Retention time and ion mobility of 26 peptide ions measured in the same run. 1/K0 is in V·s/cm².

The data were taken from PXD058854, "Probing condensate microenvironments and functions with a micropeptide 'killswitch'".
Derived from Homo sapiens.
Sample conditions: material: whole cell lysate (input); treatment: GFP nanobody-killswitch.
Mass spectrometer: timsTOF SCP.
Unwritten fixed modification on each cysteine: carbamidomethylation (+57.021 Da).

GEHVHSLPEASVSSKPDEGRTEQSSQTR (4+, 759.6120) RT 14.8 min; 1/K0 = 0.996
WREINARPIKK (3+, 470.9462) RT 14.9 min; 1/K0 = 0.761
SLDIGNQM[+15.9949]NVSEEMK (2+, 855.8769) RT 28.3 min; 1/K0 = 1.056
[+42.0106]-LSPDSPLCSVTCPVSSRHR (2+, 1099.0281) RT 26.4 min; 1/K0 = 1.277
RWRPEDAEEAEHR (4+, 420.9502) RT 14.1 min; 1/K0 = 0.748
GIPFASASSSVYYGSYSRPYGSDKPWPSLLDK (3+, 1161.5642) RT 47.2 min; 1/K0 = 1.227
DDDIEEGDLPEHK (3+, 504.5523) RT 19.6 min; 1/K0 = 0.805
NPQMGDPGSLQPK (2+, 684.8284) RT 21.9 min; 1/K0 = 0.962
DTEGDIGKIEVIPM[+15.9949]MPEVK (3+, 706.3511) RT 46.9 min; 1/K0 = 0.978
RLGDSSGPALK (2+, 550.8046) RT 15.4 min; 1/K0 = 0.891
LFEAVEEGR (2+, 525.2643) RT 26.0 min; 1/K0 = 0.855
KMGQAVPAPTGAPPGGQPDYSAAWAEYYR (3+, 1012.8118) RT 39.7 min; 1/K0 = 1.040
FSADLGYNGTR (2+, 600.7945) RT 27.8 min; 1/K0 = 0.955
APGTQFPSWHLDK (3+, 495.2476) RT 34.5 min; 1/K0 = 0.739
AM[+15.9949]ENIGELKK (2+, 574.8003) RT 14.8 min; 1/K0 = 0.899
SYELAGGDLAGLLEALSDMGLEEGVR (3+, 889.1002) RT 64.3 min; 1/K0 = 1.057
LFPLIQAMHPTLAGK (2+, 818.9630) RT 47.8 min; 1/K0 = 1.139
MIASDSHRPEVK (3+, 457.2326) RT 12.5 min; 1/K0 = 0.756
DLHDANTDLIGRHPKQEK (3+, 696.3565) RT 16.4 min; 1/K0 = 0.945
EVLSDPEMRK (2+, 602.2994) RT 17.3 min; 1/K0 = 0.914
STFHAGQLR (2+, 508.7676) RT 15.3 min; 1/K0 = 0.850
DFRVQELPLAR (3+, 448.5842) RT 38.0 min; 1/K0 = 0.789
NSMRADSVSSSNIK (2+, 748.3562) RT 14.2 min; 1/K0 = 1.019
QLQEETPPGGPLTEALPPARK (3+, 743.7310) RT 35.0 min; 1/K0 = 0.947
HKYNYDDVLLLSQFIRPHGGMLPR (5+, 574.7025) RT 49.1 min; 1/K0 = 0.919
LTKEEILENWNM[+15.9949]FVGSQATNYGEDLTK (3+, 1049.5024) RT 50.8 min; 1/K0 = 1.101